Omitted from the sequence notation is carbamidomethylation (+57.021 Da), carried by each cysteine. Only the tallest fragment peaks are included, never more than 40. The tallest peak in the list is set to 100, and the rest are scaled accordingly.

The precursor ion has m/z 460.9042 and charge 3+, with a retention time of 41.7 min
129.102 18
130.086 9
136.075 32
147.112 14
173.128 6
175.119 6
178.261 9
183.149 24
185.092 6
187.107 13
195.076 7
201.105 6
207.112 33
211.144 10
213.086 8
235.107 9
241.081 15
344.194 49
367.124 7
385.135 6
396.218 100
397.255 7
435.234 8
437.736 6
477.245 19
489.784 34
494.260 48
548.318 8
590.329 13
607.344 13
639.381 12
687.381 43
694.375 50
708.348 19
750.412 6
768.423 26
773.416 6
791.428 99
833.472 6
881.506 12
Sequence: EEGSPLELEHLK (very strong, 99%)
Modified residues: none
Calculated monoisotopic mass: 1379.6933 Da
Error: -1.8 ppm
Assigned peaks:
489.78 y8++
768.42 y6
129.10 y1-H2O
241.08 b2-H2O
147.11 y1
639.38 y5
881.51 y7
130.09 y1-NH3
397.26 y3
750.41 y6-H2O
385.14 b4-H2O
Probable second peptide in the scan: MPSLPSYK (2+, m/z 461.74): y4 494.26, y5 607.34, y6 694.38, y7 791.43

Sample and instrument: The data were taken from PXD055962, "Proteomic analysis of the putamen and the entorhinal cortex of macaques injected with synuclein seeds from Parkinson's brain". Conditions of this sample: organism: Papio (baboon). Protease used: trypsin. Peptides were fragmented with HCD and the spectra were recorded on Orbitrap Fusion Lumos.